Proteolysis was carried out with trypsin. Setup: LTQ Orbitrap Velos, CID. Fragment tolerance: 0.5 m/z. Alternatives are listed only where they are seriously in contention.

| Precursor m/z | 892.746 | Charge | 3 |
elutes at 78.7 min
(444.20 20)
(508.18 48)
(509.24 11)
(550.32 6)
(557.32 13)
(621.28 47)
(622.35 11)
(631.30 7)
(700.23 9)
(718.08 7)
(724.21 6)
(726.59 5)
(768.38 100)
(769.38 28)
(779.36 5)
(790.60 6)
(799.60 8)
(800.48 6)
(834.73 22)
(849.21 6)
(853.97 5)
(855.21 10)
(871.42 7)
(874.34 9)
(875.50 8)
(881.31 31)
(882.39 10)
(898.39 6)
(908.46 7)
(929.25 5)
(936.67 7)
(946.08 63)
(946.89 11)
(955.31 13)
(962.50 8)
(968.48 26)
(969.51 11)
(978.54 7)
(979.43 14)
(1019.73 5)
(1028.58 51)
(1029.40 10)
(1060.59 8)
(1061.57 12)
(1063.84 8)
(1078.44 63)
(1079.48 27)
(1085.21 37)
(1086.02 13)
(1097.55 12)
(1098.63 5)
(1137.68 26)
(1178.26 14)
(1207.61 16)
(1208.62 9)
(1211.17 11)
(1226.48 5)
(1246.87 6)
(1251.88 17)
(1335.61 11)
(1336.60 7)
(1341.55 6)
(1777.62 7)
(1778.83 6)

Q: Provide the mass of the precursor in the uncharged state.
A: 2675.216 Da, where the mass equals 3 times (m/z − 1.00728).

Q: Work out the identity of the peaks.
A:
mz,ion
508.18,y3 +WM[+15.9949]R
621.28,y4 +L
768.38,y5 +F
881.31,y6 +L
968.48,y7 +S
1097.55,y8 +E
1226.48,y9 +E
1341.55,y10 +D
1063.84,y17(2+)
1137.68,y18(2+) +F
1211.17,y19(2+) +F
1246.87,y20(2+) +A
550.32,b5
779.36,b7 +ND
908.46,b8 +E
979.43,b9 +A
1078.44,b10 +V
1207.61,b11 +E
1335.61,b12 +Q
855.21,b15(2+) +DEE
898.39,b16(2+) +S
955.31,b17(2+) +L
1028.58,b18(2+) +F
1085.21,b19(2+) +L
1178.26,b20(2+) +W
1251.88,b21(2+) +M[+15.9949]
962.50,b9-NH3
1060.59,b10-H2O
1061.57,b10-NH3
946.08,b17-H2O(2+)
509.24,y3+i
622.35,y4+i
769.38,y5+i
882.39,y6+i
969.51,y7+i
1098.63,y8+i
1208.62,b11+i
1336.60,b12+i

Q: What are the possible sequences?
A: ALAFFNDEAVEQDEESLFLWM[+15.9949]R
Est. probability: 99%

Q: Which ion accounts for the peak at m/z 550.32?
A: m/z 550.32, ion b5, the first 5 residues (ALAFF), charge 1+.

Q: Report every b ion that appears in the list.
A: b5, b7, b8, b9, b10, b11, b12, b15, b16, b17, b18, b19, b20 and b21.

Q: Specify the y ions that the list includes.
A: y3, y4, y5, y6, y7, y8, y9, y10, y17, y18, y19 and y20.

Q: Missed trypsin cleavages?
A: None present.